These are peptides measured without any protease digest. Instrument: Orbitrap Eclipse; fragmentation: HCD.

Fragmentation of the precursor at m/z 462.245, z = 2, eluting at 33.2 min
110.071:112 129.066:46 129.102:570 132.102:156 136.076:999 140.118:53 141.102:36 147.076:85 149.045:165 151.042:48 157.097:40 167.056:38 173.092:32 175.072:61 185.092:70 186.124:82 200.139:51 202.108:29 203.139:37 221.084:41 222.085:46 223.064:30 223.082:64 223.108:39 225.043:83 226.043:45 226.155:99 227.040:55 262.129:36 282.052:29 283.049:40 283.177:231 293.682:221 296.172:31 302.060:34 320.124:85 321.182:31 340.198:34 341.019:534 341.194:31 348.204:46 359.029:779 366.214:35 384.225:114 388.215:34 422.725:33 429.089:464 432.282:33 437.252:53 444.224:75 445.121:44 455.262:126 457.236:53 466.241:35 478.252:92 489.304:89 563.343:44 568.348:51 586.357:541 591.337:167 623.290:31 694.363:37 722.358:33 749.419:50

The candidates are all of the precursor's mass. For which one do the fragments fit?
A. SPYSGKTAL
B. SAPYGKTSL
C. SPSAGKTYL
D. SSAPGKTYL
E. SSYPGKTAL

It's E: SSYPGKTAL.

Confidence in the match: confident
Identified fragments:
136.076,imm Y
586.357,y6
283.177,PGK internal
293.682,y6^2
132.102,y1
455.262,PGKTA internal
384.225,PGKT internal
489.304,y5
147.076,a2
320.124,b3-H2O
175.072,b2
568.348,y6-H2O
749.419,y7
203.139,y2
432.282,y4